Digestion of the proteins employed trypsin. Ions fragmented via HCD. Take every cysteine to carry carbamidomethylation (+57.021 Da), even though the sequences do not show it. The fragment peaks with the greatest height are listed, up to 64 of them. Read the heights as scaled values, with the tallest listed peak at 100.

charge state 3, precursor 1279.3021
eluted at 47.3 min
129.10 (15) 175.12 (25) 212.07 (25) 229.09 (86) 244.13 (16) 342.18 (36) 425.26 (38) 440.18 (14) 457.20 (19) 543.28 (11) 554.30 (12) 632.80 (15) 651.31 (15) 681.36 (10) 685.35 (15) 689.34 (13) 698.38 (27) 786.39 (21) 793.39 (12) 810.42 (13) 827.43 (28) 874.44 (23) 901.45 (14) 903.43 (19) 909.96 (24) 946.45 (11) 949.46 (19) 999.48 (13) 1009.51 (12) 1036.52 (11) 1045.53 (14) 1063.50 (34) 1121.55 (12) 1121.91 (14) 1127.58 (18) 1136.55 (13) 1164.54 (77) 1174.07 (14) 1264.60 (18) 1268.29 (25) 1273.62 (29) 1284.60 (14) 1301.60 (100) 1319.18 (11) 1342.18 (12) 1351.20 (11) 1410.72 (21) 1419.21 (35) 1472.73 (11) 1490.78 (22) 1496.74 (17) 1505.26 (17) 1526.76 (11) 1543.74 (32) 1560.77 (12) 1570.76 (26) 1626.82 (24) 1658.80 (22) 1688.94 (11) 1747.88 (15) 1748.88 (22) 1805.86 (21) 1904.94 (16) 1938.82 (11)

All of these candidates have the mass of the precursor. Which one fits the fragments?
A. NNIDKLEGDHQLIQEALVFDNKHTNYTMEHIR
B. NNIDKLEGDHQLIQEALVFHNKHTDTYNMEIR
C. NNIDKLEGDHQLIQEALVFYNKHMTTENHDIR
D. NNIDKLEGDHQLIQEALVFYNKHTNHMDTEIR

A; NNIDKLEGDHQLIQEALVFDNKHTNYTMEHIR. Matched fragment ions of the b and y series: 32 for A, 22 for B, 22 for C and 22 for D.

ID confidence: 99%
What each peak is: 175.12 [y1]; 212.07 [b2-NH3]; 229.09 [b2]; 244.13 [int. DK]; 342.18 [b3]; 425.26 [y3]; 440.18 [b4-NH3]; 457.20 [b4]; 554.30 [y4]; 632.80 [b11²⁺]; 651.31 [y10²⁺]; 681.36 [b6-NH3]; 685.35 [y5]; 689.34 [b12²⁺]; 698.38 [b6]; 786.39 [y6]; 827.43 [b7]; 874.44 [b15²⁺]; 901.45 [b16-NH3²⁺]; 903.43 [y14²⁺]; 909.96 [b16²⁺]; 949.46 [y7]; 999.48 [b9]; 1009.51 [y16²⁺]; 1036.52 [y17-NH3²⁺]; 1063.50 [y8]; 1136.55 [b10]; 1164.54 [y9]; 1264.60 [b11]; 1273.62 [prec-NH3³⁺]; 1284.60 [y10-NH3]; 1301.60 [y10]; 1342.18 [y22-NH3²⁺]; 1410.72 [y23-NH3²⁺]; 1419.21 [y23²⁺]; 1472.73 [b13-H2O]; 1490.78 [b13]; 1496.74 [y25-NH3²⁺]; 1505.26 [y25²⁺]; 1543.74 [y12]; 1560.77 [y26-H2O²⁺]; 1658.80 [y13]; 1747.88 [b15]; 1748.88 [b15 isotope]; 1805.86 [y14]; 1904.94 [y15]